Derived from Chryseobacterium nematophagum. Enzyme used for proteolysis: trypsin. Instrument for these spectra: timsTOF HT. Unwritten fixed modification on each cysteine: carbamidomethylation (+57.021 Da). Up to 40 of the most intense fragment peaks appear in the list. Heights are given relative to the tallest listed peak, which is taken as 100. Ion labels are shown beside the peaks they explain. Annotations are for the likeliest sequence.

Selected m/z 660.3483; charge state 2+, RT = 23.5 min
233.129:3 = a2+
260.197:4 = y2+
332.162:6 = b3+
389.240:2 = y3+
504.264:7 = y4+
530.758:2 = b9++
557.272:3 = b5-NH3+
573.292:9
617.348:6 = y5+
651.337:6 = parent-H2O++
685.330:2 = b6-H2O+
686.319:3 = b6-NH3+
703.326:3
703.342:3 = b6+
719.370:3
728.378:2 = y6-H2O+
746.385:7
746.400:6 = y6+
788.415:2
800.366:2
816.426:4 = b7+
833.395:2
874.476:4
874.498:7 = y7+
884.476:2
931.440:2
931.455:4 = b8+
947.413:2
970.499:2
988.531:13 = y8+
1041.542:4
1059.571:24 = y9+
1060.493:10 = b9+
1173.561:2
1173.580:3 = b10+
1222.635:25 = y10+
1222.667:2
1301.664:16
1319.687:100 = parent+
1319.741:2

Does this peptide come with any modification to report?
No, nothing to report.

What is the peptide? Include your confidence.
PYANKEIDELK
ID confidence: very high
Other candidates: -

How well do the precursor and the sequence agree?
Error in ppm: +3.9 (calculated m/z 660.3457).

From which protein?
oligopeptidase A (D1632_06340, A0A3M7LB48), residues 306 to 316; it is shared, with other genes numbering 1.

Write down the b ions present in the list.
b3, b6, b7, b8, b9 and b10.